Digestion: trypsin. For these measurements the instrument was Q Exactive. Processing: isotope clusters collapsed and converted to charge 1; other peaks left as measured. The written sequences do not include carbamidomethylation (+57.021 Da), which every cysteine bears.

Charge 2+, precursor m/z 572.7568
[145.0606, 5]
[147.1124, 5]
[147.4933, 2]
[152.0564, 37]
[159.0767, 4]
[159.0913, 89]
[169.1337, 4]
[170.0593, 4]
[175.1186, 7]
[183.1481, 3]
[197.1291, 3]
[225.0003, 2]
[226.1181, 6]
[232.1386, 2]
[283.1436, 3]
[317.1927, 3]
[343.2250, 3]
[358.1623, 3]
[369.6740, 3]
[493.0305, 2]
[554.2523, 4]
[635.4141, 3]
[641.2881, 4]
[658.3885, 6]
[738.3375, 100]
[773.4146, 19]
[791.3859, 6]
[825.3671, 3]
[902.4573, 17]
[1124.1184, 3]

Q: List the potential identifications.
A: YGWPSSYER (prob. 0.95)

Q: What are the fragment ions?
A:
mz,ion
738.3375,y6
159.0913,Imm-W
175.1186,y1
641.2881,y5
554.2523,y4
369.6740,y6^2+

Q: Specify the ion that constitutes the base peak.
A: At m/z 738.3375 the ion is y6, which denotes the last 6 residues (PSSYER), charge 1+.

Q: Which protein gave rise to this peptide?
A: Neuropeptide-Like Protein (spig-20, Q95YC6), residues 25 to 33; the same sequence is also encoded elsewhere (other genes: 1).

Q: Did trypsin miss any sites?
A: There are none.